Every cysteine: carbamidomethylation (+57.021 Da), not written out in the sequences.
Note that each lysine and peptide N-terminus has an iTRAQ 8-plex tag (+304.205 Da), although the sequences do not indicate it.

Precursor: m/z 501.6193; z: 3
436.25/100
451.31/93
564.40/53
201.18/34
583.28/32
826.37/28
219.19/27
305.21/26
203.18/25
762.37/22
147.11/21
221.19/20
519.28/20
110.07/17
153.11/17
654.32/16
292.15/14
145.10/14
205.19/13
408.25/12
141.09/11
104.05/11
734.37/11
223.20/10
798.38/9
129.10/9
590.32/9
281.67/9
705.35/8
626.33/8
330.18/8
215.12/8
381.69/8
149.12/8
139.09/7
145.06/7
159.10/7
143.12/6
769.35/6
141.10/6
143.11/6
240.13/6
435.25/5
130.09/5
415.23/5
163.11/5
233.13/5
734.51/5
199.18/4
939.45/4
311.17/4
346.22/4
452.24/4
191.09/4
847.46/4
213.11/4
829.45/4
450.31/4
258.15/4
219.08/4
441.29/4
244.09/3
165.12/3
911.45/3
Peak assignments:
  451.31 y1 +K
  564.40 y2 +L
  734.51 y4 +GI
  436.25 b1 +M
  583.28 b2 +M[Oxidation]
  654.32 b3 +A
  769.35 b4 +N[Deamidated]
  826.37 b5 +G
  939.45 b6 +I
  519.28 b2-CH4SO
  590.32 b3-CH4SO
  705.35 b4-CH4SO
  762.37 b5-CH4SO
  408.25 a1
  626.33 a3
  798.38 a5
  911.45 a6
  191.09 M[Oxidation]A-CO internal
  219.08 M[Oxidation]A internal
  244.09 AN[Deamidated]G internal
  104.05 immonium M
  305.21 tag ion
Proposed sequence: MM[Oxidation]AN[Deamidated]GILK [0.90]; M[Oxidation]MAN[Deamidated]GILK [0.10]
The site of the modification is ambiguous.
Chemical formula: C51[13C]14H115N15[15N]2O18S2 | Precursor mass error: -6.5 ppm | Intensity explained: 55% | Bonds covered: 7 of 7 | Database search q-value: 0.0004 | Residues whose order the peaks leave open: none

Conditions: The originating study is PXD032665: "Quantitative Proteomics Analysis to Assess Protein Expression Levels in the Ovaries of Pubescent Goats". Taxonomy: Capra hircus. Recorded for this sample: strain: Anhui white goat; material: ovary; itraq mix: prepubertal and pubertal ovaries. The protease used was trypsin. The mass spectrometer used for acquisition was Q Exactive HF.